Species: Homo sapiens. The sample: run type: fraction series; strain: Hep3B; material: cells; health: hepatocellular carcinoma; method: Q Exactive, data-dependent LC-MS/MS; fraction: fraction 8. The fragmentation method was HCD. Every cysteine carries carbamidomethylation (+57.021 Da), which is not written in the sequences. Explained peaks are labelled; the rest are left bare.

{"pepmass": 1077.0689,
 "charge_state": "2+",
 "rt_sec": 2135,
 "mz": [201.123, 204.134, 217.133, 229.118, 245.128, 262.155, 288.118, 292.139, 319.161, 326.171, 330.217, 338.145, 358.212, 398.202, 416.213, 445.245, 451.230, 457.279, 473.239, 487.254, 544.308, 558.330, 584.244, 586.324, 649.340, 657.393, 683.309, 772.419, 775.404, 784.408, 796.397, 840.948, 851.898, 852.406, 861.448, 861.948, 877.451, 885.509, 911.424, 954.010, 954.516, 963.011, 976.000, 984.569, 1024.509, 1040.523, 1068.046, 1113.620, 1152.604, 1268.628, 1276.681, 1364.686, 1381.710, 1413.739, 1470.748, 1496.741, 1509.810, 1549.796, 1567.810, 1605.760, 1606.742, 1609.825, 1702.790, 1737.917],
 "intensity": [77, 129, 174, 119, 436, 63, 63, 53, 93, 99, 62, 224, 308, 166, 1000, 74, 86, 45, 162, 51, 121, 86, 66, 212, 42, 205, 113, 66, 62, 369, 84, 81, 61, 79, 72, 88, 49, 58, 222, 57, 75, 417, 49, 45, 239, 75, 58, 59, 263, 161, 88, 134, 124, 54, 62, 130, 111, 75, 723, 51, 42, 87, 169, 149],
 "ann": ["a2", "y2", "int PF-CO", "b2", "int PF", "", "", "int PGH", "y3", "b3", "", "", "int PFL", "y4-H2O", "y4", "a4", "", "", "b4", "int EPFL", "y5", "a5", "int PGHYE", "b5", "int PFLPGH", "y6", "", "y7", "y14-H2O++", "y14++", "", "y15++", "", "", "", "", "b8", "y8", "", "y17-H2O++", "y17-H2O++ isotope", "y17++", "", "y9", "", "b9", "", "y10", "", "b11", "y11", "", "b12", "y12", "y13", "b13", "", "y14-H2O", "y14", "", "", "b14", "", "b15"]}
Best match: VEPFLPGHYEVLDLKPN[+0.9840]GK
Estimated confidence: secure
Mods: deamidation on N17
Monoisotopic mass: 2152.1205 Da
Precursor mass error: +1.3 ppm
Matched intensity: 74%
Cleavages seen: 16 of 18
Protein match: Asparagine synthetase [glutamine-hydrolyzing] (ASNS, P08243)
Order taken from the database: V1-E2, G18-K19